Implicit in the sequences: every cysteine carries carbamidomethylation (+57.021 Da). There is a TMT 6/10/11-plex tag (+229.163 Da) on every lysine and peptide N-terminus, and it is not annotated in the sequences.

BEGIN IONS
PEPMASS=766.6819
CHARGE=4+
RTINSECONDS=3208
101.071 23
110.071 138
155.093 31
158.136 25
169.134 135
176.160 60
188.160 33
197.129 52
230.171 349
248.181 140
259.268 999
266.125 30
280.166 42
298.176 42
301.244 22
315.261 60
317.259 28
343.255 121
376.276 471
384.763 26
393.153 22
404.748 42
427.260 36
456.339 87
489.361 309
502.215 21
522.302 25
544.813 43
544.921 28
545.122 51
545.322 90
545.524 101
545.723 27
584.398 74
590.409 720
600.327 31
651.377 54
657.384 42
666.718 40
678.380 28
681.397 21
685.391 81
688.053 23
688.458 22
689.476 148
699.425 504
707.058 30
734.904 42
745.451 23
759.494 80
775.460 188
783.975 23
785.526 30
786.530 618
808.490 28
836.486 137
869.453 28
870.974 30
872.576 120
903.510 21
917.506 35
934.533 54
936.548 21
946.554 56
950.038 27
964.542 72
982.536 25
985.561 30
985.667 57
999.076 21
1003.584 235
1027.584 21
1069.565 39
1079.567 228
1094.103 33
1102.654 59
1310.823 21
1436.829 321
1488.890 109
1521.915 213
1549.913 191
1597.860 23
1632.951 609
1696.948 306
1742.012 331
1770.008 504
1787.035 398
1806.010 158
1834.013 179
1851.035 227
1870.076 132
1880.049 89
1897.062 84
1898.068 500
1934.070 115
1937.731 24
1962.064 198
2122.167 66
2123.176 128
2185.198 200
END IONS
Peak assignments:
101.07 → imm. Q
110.07 → imm. H
169.13 → internal-PV-CO
197.13 → internal-PV
230.17 → cleaved tag
266.13 → internal-HQ
280.17 → internal-PVT-H2O
298.18 → internal-PVT
315.26 → a1
343.26 → b1
376.28 → y1
384.76 → y5-H2O^2
456.34 → b2
489.36 → y2
584.40 → b3
590.41 → y3
689.48 → y4
699.43 → b4
775.46 → b9^2
786.53 → y5
808.49 → a5
836.49 → b5
917.51 → b11^2
936.55 → a6
946.55 → y6
964.54 → b6
1003.58 → y7
1079.57 → b7
1102.65 → y8
1436.83 → b8
1521.92 → a9
1549.91 → b9
1632.95 → b10-CH4SO
1696.95 → b10
1770.01 → b11-CH4SO
1806.01 → a11
1834.01 → b11
1898.07 → b12-CH4SO
1934.07 → a12
1962.06 → b12
Matches: {"IIQDHQDKLM[Oxidation]HQVGCPVTIK": "99%"}
Modifications: oxidation on M10; Molecular formula: C126[13C]12H230N33[15N]3O37S2; Theoretical neutral mass: 3062.6978 Da; Bonds covered: 19 of 19; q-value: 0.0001; Organism: Bacillus subtilis; Order not fixed by the main ion series: none

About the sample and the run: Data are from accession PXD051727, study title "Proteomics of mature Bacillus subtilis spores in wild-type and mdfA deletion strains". The sample was prepared from Bacillus subtilis PY79. Sample conditions: strain: PY79; material: mature spores; extract: high pH reversed-phase peptide fraction; fraction: 6. Cleaved with trypsin. The spectra were recorded on Orbitrap Fusion.